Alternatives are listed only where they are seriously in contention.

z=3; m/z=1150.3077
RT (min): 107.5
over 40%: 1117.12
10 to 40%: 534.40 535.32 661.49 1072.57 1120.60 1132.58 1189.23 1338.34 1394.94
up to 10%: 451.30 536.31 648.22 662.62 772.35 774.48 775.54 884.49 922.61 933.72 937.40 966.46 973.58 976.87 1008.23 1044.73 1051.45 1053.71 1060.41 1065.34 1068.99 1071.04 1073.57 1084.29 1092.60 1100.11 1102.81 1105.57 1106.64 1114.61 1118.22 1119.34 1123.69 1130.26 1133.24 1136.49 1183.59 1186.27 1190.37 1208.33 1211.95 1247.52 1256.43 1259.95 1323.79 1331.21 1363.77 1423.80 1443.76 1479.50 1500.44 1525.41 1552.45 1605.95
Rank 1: (tmtpro)-ISSLMHVPPSLFTEPNEISQYLPIK(tmtpro) (prob. 0.90)
Modified residues: a TMTpro tag on the N-terminus and a TMTpro tag on K25
Theoretical neutral mass: 3447.8973 Da
Error: +1.2 ppm
Matched intensity: 25%
Taxon: Homo sapiens
Measured neutral mass: 3447.901 Da
Order not fixed by the main ion series: I1-H6, P8-E14, P15-Y21, P23-I24
Peak labels: 1394.94 [y9 or b22^2], 1338.34 [b21^2], 1189.23 [y18^2], 1072.57 [b7], 661.49 [y3], 973.58 [b6], 1605.95 [y11], 774.48 [y4], 1073.57 [b7 13C], 662.62 [y3 13C], 451.30 [y1], 922.61 [b14^2]

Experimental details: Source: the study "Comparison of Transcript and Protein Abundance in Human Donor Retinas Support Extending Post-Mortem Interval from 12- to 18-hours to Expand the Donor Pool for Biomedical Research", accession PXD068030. The sample was sourced from Homo sapiens. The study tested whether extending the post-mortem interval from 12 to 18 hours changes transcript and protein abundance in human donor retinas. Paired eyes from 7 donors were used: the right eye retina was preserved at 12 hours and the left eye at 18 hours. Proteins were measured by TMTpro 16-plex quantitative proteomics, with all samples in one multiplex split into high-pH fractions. Sample details: material: retina (macular punch inferior to fovea); mixed in multiplex: post-mortem interval 12 h and 18 h, 7 donors; fraction: high pH fraction 35% acetonitrile. The digestion used trypsin. Peptides were fragmented with CID and the spectra were recorded on Orbitrap Eclipse. Fragment masses are of low resolution, good to about 0.5 m/z.